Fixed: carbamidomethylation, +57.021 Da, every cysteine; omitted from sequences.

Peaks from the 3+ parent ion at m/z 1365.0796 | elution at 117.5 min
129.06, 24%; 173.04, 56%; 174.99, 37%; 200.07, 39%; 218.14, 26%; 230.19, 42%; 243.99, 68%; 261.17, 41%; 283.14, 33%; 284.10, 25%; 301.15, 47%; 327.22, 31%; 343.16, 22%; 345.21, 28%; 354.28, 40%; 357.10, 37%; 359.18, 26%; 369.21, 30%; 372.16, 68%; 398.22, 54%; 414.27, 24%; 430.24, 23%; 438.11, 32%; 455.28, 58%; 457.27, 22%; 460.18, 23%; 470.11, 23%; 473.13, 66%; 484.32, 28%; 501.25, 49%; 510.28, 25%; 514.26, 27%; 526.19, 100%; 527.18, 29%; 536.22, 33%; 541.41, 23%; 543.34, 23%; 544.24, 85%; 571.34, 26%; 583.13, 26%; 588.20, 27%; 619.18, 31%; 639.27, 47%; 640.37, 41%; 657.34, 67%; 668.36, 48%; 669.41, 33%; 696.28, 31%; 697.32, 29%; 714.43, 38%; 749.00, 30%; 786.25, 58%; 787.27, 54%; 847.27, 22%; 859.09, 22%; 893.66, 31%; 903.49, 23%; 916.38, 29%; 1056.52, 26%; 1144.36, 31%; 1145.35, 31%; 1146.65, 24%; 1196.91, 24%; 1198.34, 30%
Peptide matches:
1. TAAQTALGSDVEIDVTKPANVILTSLRPLILEQVGNM[Oxidation]AK: 0.90
Chemical formula: C178H306N48O59S; Calculated monoisotopic mass: 4092.2140 Da; Precursor mass error: +0.7 ppm; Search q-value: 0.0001; Taxon: Salmonella phage
Annotation:
y1-18 129.06
b2 173.04
y2-18 200.07
y2 218.14
b3 243.99
b4 372.16
b5 473.13
b6-18 526.19
y5 536.22
b6 544.24
b7-18 639.27
b7 657.34
b8 714.43
y16(2+) 893.66
b10 916.38
y19(2+) 1056.52

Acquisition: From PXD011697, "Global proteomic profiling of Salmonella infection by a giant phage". Sample from Salmonella phage SPN3US. Experimental condition: material: cells; medium: M9CA medium with glucose. Digestion protease: trypsin. The mass spectrometer was Orbitrap Fusion Lumos. Expect fragment mass errors of up to 0.5 m/z.